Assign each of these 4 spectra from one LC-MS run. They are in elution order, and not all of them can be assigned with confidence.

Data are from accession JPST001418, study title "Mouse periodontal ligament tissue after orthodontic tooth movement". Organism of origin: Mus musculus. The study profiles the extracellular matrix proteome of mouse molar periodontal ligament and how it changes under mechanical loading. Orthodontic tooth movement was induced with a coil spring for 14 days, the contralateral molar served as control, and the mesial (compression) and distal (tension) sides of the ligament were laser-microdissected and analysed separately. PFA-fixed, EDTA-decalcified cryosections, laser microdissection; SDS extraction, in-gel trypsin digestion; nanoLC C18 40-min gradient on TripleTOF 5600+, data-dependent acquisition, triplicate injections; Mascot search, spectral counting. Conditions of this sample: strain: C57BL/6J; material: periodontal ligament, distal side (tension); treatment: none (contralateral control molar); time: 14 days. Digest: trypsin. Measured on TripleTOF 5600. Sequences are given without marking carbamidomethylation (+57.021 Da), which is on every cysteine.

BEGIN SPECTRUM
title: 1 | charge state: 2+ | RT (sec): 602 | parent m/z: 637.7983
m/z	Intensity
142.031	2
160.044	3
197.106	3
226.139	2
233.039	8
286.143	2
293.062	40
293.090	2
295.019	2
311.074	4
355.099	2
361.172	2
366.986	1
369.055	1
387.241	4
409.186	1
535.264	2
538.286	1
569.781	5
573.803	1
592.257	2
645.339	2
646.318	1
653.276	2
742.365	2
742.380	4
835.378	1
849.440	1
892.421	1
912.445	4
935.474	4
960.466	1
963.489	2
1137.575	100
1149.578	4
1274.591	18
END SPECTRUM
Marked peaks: none
Possible identities: unidentified

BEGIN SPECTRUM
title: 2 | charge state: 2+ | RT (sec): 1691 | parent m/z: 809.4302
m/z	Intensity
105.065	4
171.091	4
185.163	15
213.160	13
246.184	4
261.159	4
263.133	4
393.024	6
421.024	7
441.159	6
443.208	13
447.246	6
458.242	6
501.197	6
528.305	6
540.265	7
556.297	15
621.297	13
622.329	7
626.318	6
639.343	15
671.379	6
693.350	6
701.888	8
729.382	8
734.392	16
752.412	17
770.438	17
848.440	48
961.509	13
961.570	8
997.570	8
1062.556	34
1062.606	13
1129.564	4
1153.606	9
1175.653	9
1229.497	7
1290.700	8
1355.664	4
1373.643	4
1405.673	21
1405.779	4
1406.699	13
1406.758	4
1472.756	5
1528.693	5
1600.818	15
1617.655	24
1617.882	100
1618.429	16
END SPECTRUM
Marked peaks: none
Possible identities: no peptide assigned

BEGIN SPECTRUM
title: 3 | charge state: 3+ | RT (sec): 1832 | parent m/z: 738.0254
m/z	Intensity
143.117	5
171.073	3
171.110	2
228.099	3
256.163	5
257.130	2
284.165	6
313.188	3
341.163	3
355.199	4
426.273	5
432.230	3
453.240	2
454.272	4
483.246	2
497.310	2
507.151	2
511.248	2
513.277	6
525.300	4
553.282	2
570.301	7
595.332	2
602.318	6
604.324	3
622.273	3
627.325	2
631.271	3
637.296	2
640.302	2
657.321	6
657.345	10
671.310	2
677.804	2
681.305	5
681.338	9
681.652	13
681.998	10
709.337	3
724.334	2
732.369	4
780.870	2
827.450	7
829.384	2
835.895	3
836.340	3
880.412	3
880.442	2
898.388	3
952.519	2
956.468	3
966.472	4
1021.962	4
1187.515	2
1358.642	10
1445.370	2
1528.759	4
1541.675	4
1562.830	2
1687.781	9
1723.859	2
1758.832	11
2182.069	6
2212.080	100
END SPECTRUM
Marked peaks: none
Possible identities: no confident match

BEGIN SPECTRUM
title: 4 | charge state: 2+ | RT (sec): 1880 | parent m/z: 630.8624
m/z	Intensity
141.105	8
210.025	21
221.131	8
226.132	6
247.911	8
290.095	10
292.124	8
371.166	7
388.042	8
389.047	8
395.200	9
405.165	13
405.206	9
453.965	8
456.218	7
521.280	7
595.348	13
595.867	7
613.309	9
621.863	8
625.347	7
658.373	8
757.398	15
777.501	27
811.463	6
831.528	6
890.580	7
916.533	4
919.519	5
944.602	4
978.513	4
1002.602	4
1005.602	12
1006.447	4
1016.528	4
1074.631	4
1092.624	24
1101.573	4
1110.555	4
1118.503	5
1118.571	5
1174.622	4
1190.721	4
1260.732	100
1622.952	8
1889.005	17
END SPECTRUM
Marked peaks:
ion	m/z
prec	1260.73
y6	777.50
y9	1092.62
y10 2+	595.35
y8	1005.60
prec-H2O 2+	621.86
a2	141.11
y7	890.58
y9-H2O	1074.63
Possible identities:
  APSDLYQIILK (0.90)
Error: -1.8 ppm | Backbone bonds with an ion: 5 of 10 | Organism: Mus musculus | Residues whose order the peaks leave open: Y6-K11